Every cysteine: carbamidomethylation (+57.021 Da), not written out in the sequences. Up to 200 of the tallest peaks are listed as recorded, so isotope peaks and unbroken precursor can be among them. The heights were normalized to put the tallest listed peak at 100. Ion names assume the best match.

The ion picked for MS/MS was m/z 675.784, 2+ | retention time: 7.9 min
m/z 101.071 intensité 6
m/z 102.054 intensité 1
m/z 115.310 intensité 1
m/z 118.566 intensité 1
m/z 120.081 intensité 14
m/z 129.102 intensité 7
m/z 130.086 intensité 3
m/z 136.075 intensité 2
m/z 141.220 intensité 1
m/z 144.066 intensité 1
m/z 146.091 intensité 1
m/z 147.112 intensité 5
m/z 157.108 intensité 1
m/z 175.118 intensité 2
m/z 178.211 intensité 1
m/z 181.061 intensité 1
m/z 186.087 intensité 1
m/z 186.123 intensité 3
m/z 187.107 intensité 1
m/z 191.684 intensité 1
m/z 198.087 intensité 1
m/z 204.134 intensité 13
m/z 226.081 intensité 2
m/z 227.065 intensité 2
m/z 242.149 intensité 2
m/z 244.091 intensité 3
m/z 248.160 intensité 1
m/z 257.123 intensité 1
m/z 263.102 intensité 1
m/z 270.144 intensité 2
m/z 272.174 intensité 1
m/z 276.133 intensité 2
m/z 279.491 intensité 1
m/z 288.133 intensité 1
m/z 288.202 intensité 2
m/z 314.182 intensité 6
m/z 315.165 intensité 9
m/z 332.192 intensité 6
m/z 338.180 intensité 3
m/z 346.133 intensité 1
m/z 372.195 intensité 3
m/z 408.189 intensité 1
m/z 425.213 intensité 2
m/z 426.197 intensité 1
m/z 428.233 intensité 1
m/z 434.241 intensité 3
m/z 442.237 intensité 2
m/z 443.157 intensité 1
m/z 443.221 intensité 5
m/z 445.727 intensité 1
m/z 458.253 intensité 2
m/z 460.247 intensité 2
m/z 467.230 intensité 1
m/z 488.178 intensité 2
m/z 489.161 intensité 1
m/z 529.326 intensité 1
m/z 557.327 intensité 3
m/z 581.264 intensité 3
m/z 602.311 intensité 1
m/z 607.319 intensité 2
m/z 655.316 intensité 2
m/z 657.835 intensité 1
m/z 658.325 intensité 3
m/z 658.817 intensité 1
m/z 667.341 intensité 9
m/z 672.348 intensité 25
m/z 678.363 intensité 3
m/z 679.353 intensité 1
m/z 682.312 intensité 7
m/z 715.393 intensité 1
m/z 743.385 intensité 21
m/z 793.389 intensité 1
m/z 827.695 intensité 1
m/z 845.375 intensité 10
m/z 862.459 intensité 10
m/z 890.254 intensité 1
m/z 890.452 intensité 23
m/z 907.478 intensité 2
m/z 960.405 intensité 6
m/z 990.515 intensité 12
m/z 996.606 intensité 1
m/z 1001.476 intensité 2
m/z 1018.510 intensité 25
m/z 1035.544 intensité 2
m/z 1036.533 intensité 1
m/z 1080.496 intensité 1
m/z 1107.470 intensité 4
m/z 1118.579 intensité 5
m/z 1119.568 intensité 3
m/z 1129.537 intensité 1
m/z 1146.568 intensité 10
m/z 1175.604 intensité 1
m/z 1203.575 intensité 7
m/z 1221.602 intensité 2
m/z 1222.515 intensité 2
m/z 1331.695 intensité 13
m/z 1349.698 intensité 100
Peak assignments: 175.118 y1 | 338.180 y2 | 467.230 y3 | 581.264 y4 | 682.312 y5 | 845.375 y6 | 960.405 y7 | 1107.470 y8 | 244.091 b2 | 157.108 y1-H2O | 226.081 b2-H2O | 227.065 b2-NH3 | 488.178 b4-H2O | 489.161 b4-NH3 | 101.071 a1 | 102.054 imm. E | 120.081 imm. F | 136.075 imm. Y
Putative peptide: QDFDYTNEYR, 90%
Elemental formula: C59H79N15O22
Theoretical neutral mass: 1349.5524 Da
Backbone bonds with an ion: 8 of 9
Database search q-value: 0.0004
Neutral mass: 1349.553 Da
Stretches of unproven order: Q1-D2

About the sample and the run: Protease for the digest: trypsin. Run on Orbitrap Fusion Lumos.